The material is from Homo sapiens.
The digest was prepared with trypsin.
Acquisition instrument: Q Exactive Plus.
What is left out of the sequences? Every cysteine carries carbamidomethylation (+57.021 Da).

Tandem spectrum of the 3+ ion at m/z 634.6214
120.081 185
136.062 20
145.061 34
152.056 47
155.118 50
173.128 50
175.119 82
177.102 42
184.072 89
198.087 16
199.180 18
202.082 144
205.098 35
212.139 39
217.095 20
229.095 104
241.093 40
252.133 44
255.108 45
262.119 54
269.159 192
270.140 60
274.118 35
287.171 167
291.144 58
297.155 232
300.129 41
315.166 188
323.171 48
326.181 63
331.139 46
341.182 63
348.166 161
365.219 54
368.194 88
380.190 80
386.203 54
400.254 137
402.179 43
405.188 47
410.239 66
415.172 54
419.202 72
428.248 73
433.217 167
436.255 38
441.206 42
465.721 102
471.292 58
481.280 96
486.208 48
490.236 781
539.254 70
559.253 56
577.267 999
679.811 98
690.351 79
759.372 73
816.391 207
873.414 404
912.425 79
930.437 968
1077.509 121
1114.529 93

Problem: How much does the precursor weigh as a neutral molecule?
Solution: That works out to 1900.842 Da: (m/z − 1.00728) × 3.

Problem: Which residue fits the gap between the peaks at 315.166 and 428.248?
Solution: The peaks are 113.082 apart, matching leucine or isoleucine (L/I) with residue mass 113.084.

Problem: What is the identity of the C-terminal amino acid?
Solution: R, arginine.

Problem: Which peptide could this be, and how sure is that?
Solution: GGSLLAGGGGFGGGS(+79.97)LSGGGGSR
Posterior probability: 0.99
Runners-up: none in contention

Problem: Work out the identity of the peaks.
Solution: y7 at 577.267, y12-H3PO4 at 930.437, y6 at 490.236, y11-H3PO4 at 873.414, b4-H2O at 297.155, y10-H3PO4 at 816.391, b4 at 315.166, imm(F) at 120.081, y5 at 433.217, a4 at 287.171, b3 at 202.082, a5 at 400.254, y13-H3PO4 at 1077.509, GGGG internal at 229.095, y12-H3PO4++ at 465.721, b6-H2O at 481.280, b15-H3PO4 at 1114.529, b3-H2O at 184.072, y1 at 175.119, y9-H3PO4++ at 380.190, y8 at 690.351, y9-H3PO4 at 759.372, b5 at 428.248, y13-H3PO4++ at 539.254, b5-H2O at 410.239, y7-H2O at 559.253, GGF internal at 262.119, GF-CO internal at 177.102, GF internal at 205.098, GS internal at 145.061

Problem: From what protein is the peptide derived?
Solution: Keratin, type I cytoskeletal 15 (KRT15, P19012), residues 20 to 42.